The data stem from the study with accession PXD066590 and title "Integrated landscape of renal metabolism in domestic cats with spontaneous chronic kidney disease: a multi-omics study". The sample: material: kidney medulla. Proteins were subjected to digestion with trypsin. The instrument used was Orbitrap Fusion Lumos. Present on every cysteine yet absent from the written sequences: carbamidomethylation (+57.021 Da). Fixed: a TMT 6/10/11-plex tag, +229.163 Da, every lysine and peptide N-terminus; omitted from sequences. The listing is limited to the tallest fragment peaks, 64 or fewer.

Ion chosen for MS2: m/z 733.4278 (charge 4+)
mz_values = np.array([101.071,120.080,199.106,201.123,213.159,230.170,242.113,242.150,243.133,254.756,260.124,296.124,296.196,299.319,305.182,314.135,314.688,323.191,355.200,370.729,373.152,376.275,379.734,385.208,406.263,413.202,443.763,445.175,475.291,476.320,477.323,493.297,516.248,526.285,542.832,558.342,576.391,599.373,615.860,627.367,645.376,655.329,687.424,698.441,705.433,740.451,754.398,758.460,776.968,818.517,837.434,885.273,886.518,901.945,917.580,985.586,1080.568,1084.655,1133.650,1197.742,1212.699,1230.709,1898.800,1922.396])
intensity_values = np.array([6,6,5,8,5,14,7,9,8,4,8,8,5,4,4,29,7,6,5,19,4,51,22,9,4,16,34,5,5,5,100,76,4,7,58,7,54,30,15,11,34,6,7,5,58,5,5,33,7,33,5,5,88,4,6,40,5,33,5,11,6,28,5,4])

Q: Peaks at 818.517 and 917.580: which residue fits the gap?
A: The interval measures 99.063 and matches valine (V), residue mass 99.068.

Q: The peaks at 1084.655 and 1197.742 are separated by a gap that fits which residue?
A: The residue matching the gap of 113.087 is leucine or isoleucine (L/I), residue mass 113.084.

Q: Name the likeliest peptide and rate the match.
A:
1) LNTSIQVVLLSATMPTDVLEVTK (99%)

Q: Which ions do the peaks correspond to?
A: 101.071 = imm(Q) | 199.106 = internal PT | 201.123 = internal SI | 213.159 = internal VL | 230.170 = cleaved tag | 242.113 = internal SAT-18 | 242.150 = internal IQ | 243.133 = internal LE | 260.124 = internal SAT | 296.124 = internal PTD-18 | 314.135 = internal PTD | 376.275 = y1 | 413.202 = internal PTDV | 445.175 = internal MPTD | 477.323 = y2 | 526.285 = internal PTDVL | 558.342 = b3 | 576.391 = y3 | 615.860 = y9^2+ | 627.367 = b4-18 | 645.376 = b4 | 655.329 = internal PTDVLE | 687.424 = y4-18 | 705.433 = y4 | 740.451 = b5-18 | 758.460 = b5 | 818.517 = y5 | 886.518 = b6 | 917.580 = y6 | 985.586 = b7 | 1084.655 = b8 | 1133.650 = y8 | 1197.742 = b9 | 1212.699 = y9-18 | 1230.709 = y9

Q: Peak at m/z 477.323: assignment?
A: The m/z 477.323 peak is y2, meaning the last 2 residues (TK), charge 1+.